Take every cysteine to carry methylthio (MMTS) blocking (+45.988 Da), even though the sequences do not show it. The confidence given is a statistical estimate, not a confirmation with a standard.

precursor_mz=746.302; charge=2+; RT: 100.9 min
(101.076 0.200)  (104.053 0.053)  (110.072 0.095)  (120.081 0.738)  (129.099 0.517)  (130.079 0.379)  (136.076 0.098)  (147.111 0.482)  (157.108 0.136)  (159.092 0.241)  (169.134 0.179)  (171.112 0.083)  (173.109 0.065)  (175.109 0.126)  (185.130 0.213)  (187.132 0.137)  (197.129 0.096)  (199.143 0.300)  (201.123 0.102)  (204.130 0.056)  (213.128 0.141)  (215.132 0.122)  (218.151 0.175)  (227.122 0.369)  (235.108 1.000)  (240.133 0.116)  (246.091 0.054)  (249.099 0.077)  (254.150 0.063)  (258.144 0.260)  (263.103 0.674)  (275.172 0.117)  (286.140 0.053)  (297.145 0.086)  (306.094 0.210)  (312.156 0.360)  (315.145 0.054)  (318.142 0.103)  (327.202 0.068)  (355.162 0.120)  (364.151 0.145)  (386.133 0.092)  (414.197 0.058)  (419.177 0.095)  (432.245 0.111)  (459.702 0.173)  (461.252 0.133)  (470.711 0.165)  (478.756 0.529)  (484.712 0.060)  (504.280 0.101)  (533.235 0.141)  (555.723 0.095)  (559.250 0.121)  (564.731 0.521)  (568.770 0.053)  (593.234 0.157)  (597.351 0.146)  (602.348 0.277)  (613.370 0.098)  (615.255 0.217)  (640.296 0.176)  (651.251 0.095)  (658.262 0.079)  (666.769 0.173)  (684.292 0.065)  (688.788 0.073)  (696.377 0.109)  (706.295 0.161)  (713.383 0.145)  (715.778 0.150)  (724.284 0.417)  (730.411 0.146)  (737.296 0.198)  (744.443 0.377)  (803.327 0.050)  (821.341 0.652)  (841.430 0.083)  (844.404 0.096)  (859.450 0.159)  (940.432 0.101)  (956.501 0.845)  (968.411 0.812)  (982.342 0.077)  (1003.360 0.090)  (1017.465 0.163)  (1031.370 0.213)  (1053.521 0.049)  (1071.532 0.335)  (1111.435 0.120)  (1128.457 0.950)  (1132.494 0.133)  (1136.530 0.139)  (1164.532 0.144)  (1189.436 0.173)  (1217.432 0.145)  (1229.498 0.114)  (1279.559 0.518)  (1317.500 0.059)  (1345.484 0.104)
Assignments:
147.111,y1 +K
275.172,y2 +Q
461.252,y3 +W
1128.457,y9
564.731,y9 2+
1229.498,y10 +T
615.255,y10 2+
688.788,y11 2+ +F
263.103,b2 +DF
364.151,b3 +T
1031.370,b9
1217.432,b10 +W
1345.484,b11 +Q
258.144,y2-NH3
1111.435,y9-NH3
555.723,y9-H2O 2+
235.108,a2
1003.360,a9
1189.436,a10
1317.500,a11
737.296,p-H2O 2+
120.081,F immonium
159.092,W immonium
Likeliest peptide: DFTPECQAAWQK and a sodium ion in place of a proton (+21.982 Da), position not fixed by the fragments, 90%
Neutral mass: 1490.589 Da

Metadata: Source species: Gallus gallus. Sample details: strain: specific-pathogen-free White Leghorn; material: spleen; time: 4 days post-infection. For digestion, trypsin was used. The instrument in this experiment was Q Exactive.